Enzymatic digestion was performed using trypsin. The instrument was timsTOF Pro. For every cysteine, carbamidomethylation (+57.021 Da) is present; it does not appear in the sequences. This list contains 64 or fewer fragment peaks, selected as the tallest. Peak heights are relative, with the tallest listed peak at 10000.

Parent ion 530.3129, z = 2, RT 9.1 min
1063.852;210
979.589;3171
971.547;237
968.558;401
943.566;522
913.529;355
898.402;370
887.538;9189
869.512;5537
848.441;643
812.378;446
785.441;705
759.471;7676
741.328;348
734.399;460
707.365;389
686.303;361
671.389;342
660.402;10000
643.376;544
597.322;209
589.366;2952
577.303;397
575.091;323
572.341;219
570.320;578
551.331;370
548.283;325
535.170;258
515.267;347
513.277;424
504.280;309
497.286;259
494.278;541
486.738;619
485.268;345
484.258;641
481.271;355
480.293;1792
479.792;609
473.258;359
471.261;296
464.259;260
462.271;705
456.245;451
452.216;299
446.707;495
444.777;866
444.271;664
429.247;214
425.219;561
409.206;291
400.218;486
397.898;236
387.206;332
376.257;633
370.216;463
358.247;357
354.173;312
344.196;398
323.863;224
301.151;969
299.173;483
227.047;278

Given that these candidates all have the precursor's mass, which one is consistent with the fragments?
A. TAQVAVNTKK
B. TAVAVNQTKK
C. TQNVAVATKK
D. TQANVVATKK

Option: A; peptide: TAQVAVNTKK. Matched ions (b and y): 11 for A, 4 for B, 2 for C and 4 for D.

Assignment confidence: confident
Labelled peaks: y6 660.402, y8 887.538, y7 759.471, y8-H2O 869.512, y5 589.366, b3 301.151, y8²⁺ 444.271, y3 376.257, y9²⁺ 479.792, b6 570.320, y6-NH3 643.376, b4 400.218, internal AQV 299.173, internal NTK 344.196, y3-H2O 358.247, b5 471.261, y5-NH3 572.341